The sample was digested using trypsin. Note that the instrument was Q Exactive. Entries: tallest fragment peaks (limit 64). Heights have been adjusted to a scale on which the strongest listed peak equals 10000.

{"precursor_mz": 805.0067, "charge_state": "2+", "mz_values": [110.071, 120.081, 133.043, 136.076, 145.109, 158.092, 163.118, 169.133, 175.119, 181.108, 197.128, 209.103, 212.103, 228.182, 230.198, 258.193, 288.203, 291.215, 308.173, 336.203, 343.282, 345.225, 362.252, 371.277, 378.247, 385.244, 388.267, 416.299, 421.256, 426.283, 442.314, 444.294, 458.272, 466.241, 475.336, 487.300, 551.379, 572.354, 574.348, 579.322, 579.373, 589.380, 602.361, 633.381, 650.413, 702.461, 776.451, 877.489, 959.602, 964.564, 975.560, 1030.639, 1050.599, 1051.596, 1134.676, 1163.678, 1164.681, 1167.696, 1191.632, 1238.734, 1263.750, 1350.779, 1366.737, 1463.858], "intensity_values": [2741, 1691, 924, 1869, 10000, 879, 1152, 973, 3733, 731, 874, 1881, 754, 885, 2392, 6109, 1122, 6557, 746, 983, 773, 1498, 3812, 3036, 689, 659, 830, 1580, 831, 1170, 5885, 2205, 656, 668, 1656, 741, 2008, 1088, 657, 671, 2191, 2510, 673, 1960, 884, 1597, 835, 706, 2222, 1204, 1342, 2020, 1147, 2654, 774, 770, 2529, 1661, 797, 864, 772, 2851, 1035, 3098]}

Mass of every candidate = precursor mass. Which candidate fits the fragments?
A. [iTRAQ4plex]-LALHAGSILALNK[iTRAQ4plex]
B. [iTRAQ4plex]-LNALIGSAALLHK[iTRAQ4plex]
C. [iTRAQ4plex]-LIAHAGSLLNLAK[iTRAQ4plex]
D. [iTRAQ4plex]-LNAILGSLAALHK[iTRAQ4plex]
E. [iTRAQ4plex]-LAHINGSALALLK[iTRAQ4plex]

C

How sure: confident, 99%
Peak annotations: 110.071 H immonium; 145.109 intact tag; 181.108 internal AH-28; 209.103 internal AH; 230.198 a1; 258.193 b1; 291.215 y1; 343.282 a2; 345.225 y2-17; 362.252 y2; 371.277 b2; 442.314 b3; 475.336 y3; 551.379 a4; 572.354 y4-17; 579.373 b4; 589.380 y4; 650.413 b5; 702.461 y5; 776.451 b7-18; 959.602 y8; 1030.639 y9; 1134.676 b10; 1167.696 y10; 1238.734 y11